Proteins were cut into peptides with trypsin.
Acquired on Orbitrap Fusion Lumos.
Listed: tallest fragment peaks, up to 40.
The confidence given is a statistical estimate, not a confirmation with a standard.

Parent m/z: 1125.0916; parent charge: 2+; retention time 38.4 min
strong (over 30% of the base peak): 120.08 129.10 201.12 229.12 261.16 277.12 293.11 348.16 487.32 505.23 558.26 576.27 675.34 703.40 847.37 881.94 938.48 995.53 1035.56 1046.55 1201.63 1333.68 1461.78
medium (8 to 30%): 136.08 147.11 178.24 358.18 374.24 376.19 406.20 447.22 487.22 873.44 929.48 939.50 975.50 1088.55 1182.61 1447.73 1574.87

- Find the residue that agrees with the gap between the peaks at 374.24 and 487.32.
  The spacing comes out at 113.08. That corresponds to leucine or isoleucine (L/I), residue mass 113.08.

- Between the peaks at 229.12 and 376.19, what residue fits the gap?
  The step is 147.07; phenylalanine (F) has residue mass 147.07 and matches it.

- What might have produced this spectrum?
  {"EVFEAVLKHEQHVTDLINK": "90%"}

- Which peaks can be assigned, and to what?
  [(120.08, "F immonium"), (129.10, "y(1)-H2O"), (147.11, "y(1)"), (201.12, "a(2)"), (229.12, "b(2)"), (261.16, "y(2)"), (277.12, "FE internal"), (348.16, "FEA internal"), (358.18, "b(3)-H2O"), (374.24, "y(3)"), (376.19, "b(3)"), (447.22, "VFEA internal"), (487.22, "b(4)-H2O"), (487.32, "y(4)"), (505.23, "b(4)"), (558.26, "b(5)-H2O"), (576.27, "b(5)"), (675.34, "b(6)"), (703.40, "y(6)"), (881.94, "b(15)^2+"), (929.48, "b(16)-H2O^2+"), (938.48, "b(16)^2+"), (1035.56, "b(9)-H2O"), (1182.61, "b(10)"), (1333.68, "y(11)"), (1447.73, "b(12)"), (1461.78, "y(12)"), (1574.87, "y(13)")]

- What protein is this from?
  Ferritin (CTI18_11170, A0A246ESF1), residues 86 to 104; number of other genes with the same peptide: 5.

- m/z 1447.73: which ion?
  m/z 1447.73 represents b(12), namely the first 12 residues (EVFEAVLKHEQH), charge 1+.

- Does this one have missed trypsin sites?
  The peptide has 1, after K8.